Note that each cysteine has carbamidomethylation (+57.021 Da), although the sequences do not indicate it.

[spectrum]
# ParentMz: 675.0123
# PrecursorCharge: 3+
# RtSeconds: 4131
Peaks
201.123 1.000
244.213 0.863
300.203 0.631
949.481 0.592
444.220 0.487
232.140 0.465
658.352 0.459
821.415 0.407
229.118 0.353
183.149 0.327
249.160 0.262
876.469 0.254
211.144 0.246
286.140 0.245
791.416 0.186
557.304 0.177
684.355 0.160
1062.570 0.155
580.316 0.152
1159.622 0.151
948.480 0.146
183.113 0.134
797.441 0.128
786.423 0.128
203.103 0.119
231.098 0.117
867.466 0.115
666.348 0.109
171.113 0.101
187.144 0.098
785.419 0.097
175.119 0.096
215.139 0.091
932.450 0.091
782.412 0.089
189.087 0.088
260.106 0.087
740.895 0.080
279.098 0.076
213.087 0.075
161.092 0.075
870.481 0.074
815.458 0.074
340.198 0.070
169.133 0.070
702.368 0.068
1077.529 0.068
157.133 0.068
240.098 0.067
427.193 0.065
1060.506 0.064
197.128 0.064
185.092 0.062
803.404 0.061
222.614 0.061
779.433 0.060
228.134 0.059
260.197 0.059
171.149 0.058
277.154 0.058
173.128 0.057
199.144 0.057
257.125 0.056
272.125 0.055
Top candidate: LGTETTVLMQQYTLPDGR
Posterior probability: 99%
Chemical formula: C87H143N23O30S
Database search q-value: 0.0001
Organism: Entamoeba histolytica
Measured neutral mass: 2022.015 Da
Order not fixed by the main ion series: L1-G2, T3-V7, P15-D16
Marked peaks: 171.113 -> b(2), 175.119 -> y(1), 222.614 -> y(4)++, 232.140 -> y(2), 427.193 -> y(4)-NH3, 444.220 -> y(4), 557.304 -> y(5), 658.352 -> y(6), 684.355 -> b(7)-H2O, 702.368 -> b(7), 797.441 -> b(8)-H2O, 803.404 -> y(7)-H2O, 815.458 -> b(8), 821.415 -> y(7), 932.450 -> y(8)-NH3, 949.481 -> y(8), 1060.506 -> y(9)-NH3, 1077.529 -> y(9)

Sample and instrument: Organism(s): Entamoeba histolytica HM-1:IMSS. The sample: strain: HM-1:IMSS; material: trophozoites; genotype: empty vector (pEhEx-HA mock); treatment: DSP crosslinking; medium: BIS medium; extract: anti-HA co-immunoprecipitation eluate. Digestion of the proteins employed trypsin. Acquisition was done on Orbitrap Fusion Lumos.